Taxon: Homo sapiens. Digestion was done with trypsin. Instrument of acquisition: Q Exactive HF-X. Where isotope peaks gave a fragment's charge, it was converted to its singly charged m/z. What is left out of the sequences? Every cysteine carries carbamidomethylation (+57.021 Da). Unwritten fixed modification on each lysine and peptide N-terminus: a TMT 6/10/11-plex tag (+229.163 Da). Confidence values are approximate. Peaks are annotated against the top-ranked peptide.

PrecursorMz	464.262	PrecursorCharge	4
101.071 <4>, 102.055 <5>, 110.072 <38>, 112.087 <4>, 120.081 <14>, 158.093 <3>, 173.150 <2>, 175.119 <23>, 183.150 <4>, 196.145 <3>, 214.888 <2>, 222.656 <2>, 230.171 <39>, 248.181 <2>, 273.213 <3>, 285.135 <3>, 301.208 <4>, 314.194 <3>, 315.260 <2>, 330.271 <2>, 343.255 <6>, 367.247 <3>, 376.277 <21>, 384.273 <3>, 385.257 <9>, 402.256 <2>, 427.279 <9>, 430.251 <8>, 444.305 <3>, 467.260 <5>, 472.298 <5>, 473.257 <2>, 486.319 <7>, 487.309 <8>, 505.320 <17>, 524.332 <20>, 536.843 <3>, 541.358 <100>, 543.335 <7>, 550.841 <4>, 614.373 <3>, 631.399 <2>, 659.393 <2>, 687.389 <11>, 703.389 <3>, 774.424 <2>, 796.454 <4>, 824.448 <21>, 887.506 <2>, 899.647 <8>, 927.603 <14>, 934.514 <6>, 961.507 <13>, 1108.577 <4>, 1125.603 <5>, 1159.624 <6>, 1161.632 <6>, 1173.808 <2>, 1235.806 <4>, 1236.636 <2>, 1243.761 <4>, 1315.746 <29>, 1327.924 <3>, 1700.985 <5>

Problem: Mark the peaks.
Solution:
mz,ion
101.071,Q immonium
102.055,E immonium
110.072,H immonium
120.081,F immonium
230.171,intact tag
315.260,a1
343.255,b1
376.277,y1
444.305,a2
472.298,b2
487.309,y2-H2O
505.320,y2
659.393,a4
687.389,b4
796.454,a5
824.448,b5
961.507,b6
1108.577,b7
1236.636,b8

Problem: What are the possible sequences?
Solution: LESQHHFQIEK
Certainty: 0.99
Runners-up: none

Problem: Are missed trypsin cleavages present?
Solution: No, none.